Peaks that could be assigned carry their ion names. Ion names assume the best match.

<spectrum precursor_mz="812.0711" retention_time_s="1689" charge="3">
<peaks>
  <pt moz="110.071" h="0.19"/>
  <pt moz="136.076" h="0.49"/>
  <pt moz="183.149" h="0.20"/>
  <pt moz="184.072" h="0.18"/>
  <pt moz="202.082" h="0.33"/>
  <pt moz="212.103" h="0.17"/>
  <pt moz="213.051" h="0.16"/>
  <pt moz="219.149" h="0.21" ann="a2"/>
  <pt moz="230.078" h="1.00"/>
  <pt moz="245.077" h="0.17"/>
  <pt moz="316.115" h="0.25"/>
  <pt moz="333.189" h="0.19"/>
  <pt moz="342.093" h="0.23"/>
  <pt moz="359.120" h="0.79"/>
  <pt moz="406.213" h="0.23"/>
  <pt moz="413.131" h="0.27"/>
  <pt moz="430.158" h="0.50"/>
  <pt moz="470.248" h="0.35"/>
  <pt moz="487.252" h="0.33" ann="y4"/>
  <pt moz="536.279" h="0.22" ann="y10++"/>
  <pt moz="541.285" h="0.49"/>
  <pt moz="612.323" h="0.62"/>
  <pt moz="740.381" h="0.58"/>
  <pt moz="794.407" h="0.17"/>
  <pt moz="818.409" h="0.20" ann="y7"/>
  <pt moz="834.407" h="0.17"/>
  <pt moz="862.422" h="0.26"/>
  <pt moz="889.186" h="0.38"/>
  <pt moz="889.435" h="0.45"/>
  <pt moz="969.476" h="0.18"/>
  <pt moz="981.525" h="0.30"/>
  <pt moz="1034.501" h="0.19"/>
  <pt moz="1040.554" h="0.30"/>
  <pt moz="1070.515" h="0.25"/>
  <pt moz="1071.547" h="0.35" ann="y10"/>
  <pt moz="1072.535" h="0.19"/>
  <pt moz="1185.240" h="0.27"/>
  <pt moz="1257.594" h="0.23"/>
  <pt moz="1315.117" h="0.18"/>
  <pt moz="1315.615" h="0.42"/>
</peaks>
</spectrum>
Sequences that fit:
#1 VFDTTLRDGEQTPGVSLMPDQK	0.60
Another precursor seems to contribute: NDEAAPLELRGPNYPNYAMNVGHQGEYAGIAQAAHSAR (5+, m/z 811.39): 230.078: b2; 333.189: y3; 359.120: b3; 430.158: b4; 470.248: y4; 541.285: y5; 612.323: y6; 740.381: y7; 981.525: y10

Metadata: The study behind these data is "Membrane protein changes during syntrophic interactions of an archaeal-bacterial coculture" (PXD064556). Species in the dataset: Nitratidesulfovibrio vulgaris str. Hildenborough and Methanococcus maripaludis S2. Recorded for this sample: treatment: monoculture; material: whole cells; medium: CCMA medium, anaerobic, 37 °C; time: stationary phase. The proteins underwent trypsin digestion. Instrument: Orbitrap Exploris 480; fragmentation: HCD.